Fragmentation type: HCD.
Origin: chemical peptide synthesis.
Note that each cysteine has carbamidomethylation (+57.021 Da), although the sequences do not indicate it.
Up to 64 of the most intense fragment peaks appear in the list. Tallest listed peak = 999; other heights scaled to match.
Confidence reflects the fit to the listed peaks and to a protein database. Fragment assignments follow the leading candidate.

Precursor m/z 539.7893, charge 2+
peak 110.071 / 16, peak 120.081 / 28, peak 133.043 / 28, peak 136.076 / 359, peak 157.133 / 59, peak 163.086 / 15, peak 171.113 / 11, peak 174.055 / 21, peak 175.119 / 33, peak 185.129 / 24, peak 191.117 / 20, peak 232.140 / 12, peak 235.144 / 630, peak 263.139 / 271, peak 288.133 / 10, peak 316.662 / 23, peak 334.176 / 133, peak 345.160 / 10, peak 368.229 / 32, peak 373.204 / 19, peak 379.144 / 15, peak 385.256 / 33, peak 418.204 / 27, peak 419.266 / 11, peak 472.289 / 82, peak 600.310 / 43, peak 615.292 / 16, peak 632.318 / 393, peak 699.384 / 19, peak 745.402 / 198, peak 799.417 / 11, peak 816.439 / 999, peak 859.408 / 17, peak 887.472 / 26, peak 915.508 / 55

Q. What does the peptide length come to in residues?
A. It contains 9 residues.

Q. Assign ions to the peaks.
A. y(7) at 816.439 | a(2) at 235.144 | y(5) at 632.318 | imm(Y) at 136.076 | b(2) at 263.139 | y(6) at 745.402 | b(3) at 334.176 | y(4) at 472.289 | AI-28 internal at 157.133 | y(8) at 915.508 | y(3) at 385.256 | y(1) at 175.119 | y(3)-17 at 368.229 | imm(C(cam)) at 133.043 | AI internal at 185.129 | y(5)^2+ at 316.662 | y(6)^2+ at 373.204 | y(5)-17 at 615.292 | y(7)-17 at 799.417 | VA internal at 171.113 | AIC internal at 345.160

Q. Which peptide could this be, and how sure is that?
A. YVAICSPLR (confidence 99%)

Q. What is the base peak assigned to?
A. m/z 816.439 = y(7); the last 7 residues (AICSPLR), charge 1+.

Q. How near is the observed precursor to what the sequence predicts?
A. Theoretical m/z = 539.7893, thus error = 0.0 ppm.